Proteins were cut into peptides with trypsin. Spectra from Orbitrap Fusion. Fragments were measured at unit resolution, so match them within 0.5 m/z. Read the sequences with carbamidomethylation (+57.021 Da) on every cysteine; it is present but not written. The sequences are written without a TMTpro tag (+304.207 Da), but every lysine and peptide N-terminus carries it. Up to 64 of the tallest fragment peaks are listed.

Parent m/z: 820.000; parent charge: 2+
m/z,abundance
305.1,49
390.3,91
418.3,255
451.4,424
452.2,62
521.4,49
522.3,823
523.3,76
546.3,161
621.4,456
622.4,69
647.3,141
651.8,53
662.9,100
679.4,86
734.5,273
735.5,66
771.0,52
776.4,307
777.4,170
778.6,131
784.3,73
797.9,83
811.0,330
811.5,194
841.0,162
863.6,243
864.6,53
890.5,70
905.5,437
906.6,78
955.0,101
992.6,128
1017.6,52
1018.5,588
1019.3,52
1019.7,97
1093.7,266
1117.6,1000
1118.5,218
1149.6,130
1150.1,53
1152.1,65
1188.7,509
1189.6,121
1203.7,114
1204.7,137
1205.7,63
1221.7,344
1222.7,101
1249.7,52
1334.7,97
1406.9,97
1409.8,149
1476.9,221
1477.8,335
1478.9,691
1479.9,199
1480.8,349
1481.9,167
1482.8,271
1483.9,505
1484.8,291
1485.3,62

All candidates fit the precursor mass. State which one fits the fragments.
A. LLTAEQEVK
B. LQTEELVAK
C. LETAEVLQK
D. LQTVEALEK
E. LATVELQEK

B: LQTEELVAK. Matching the b and y ions to the spectrum gives 5 for A, 16 for B, 4 for C, 8 for D and 4 for E.

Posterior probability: 99%
Annotated peaks:
451.4,y1 +K
522.3,y2 +A
621.4,y3 +V
734.5,y4 +L
863.6,y5 +E
992.6,y6 +E
1093.7,y7 +T
1221.7,y8 +Q
418.3,b1 +L
546.3,b2 +Q
647.3,b3 +T
776.4,b4 +E
905.5,b5 +E
1018.5,b6 +L
1117.6,b7 +V
1188.7,b8 +A
1203.7,y8-H2O
1204.7,y8-NH3
390.3,a1
811.0,precursor-H2O 2+
452.2,y1 isotope
523.3,y2 isotope
622.4,y3 isotope
735.5,y4 isotope
777.4,b4 isotope
864.6,y5 isotope
906.6,b5 isotope
1118.5,b7 isotope
1189.6,b8 isotope
1205.7,y8-NH3 isotope
1222.7,y8 isotope